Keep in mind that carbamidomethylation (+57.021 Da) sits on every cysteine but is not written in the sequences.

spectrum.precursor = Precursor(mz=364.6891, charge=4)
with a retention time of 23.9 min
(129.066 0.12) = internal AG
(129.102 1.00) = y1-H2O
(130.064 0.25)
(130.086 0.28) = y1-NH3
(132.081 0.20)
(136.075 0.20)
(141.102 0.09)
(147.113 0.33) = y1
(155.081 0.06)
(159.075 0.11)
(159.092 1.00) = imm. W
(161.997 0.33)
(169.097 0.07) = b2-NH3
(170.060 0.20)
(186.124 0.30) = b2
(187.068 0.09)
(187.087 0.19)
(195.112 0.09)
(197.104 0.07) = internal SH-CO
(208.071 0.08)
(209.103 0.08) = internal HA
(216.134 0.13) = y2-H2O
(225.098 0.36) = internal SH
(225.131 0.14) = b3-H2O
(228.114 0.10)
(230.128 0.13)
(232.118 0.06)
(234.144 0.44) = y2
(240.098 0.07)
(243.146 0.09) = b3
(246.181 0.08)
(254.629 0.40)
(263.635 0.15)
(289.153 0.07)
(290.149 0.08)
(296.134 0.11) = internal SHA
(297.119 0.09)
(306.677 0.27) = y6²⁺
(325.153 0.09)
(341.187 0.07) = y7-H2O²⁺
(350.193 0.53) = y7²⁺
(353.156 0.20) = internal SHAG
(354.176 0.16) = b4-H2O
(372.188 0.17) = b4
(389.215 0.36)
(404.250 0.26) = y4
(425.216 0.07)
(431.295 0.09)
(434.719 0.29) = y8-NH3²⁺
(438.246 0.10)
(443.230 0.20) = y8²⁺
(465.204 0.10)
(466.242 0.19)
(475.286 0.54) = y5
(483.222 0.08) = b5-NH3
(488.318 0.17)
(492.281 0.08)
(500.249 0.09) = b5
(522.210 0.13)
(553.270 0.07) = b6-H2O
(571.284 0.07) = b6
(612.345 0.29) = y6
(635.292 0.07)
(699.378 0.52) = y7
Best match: GKGEQAWSHAGISK (near certain, 99%)
Modified residues: none; Molecular formula: C63H98N20O20; Bond coverage: 11 of 13; Source protein: Titin (Ttn, A2ASS6); Organism: Mus musculus

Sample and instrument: This one is from Mus musculus. Sample conditions: material: tibialis anterior muscle (pooled); extract: diGly (K-ε-GG) ubiquitin remnant peptide enrichment. Proteolytic enzyme: trypsin. The measurements used Orbitrap Fusion Lumos as the mass spectrometer and HCD for fragmentation.